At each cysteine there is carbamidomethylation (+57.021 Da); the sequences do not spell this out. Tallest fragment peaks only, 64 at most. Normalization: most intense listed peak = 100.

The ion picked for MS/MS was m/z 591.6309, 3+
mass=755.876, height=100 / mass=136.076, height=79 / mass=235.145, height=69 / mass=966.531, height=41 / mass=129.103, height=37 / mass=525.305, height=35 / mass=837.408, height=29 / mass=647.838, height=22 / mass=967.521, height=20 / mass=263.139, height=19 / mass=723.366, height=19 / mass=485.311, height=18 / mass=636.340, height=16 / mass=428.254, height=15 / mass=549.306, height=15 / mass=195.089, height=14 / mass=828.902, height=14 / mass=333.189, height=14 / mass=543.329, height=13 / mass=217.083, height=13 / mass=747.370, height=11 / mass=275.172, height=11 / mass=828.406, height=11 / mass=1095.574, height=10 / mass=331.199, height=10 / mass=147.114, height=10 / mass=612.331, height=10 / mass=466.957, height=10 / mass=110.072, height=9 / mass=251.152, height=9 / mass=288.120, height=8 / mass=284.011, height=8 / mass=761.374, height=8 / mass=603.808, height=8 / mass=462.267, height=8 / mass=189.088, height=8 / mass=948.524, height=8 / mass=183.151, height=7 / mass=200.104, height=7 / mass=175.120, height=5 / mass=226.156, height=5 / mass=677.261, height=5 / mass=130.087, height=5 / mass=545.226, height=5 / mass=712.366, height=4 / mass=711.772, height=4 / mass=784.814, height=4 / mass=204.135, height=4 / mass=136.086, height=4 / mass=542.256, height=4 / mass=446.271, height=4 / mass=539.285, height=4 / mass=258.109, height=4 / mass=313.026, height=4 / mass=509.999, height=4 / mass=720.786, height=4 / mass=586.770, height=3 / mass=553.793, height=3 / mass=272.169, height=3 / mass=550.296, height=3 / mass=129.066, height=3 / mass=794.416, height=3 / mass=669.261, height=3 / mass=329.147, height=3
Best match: VYSEAQEPKESPPPSK, 99%
Explained intensity: 73% | Cleavages seen: 10 of 15 | Observed mass: 1771.871 Da | Order not shown by the fragments: A5-Q6, P8-S11, P14-S15
Fragment matches:
129.103 → y1-18
130.087 → y1-17
136.076 → Imm-Y
147.114 → y1
189.088 → internal SE-28
200.104 → internal AQ
217.083 → internal SE
226.156 → internal PK
235.145 → a2
258.109 → internal QE
263.139 → b2
288.120 → internal SEA
329.147 → internal EAQ
331.199 → y3
428.254 → y4
525.305 → y5
539.285 → y10-18^2
603.808 → y11-17^2
636.340 → internal PKESPP
647.838 → y12^2
712.366 → y13^2
723.366 → y7-18
747.370 → y14-17^2
755.876 → y14^2
761.374 → b14-18^2
828.406 → y15-18^2
828.902 → y15-17^2
837.408 → y15^2
948.524 → y9-18
966.531 → y9
1095.574 → y10

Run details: The sample was taken from Homo sapiens. Method used for fragmentation: HCD.